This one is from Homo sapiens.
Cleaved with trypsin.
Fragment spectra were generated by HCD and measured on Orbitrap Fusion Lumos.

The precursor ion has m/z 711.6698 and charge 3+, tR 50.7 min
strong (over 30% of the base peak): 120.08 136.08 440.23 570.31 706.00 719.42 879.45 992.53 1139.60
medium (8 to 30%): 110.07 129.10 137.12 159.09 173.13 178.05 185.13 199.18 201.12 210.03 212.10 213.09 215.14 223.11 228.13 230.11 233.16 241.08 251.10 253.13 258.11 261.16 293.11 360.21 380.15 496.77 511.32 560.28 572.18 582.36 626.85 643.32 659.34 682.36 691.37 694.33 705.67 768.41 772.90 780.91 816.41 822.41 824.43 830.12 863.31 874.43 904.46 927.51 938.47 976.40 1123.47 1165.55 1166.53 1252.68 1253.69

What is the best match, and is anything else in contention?
QEEDSYEIFIC[+57.0215]HANVIR[+10.0083], probability 99%

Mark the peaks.
185.13: y1 | 511.32: y4 | 582.36: y5 | 719.42: y6 | 360.21: y6²⁺ | 879.45: y7 | 440.23: y7²⁺ | 992.53: y8 | 496.77: y8²⁺ | 1139.60: y9 | 570.31: y9²⁺ | 1252.68: y10 | 626.85: y10²⁺ | 691.37: y11²⁺ | 772.90: y12²⁺ | 816.41: y13²⁺ | 258.11: b2 | 682.36: y11-H2O²⁺ | 241.08: b2-NH3 | 572.18: b5-NH3 | 863.31: b7-H2O | 976.40: b8-H2O | 1123.47: b9-H2O | 230.11: a2 | 705.67: prec-H2O³⁺ | 223.11: internal SY-CO | 233.16: internal IF-CO | 251.10: internal SY | 261.16: internal IF | 293.11: internal YE | 380.15: internal SYE | 110.07: imm. H | 120.08: imm. F | 136.08: imm. Y | 706.00: prec-H2O³⁺ 13C | 1253.69: y10 13C

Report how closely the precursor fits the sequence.
The error is +0.2 ppm, given a calculated m/z of 711.6697.

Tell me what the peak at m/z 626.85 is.
The peak at m/z 626.85 is assigned to y10²⁺, which represents the last 10 residues (IFICHANVIR), charge 2+.

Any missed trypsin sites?
None were missed.

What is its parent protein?
Serine/threonine-protein phosphatase PGAM5, mitochondrial (PGAM5, Q96HS1), residues 219 to 235.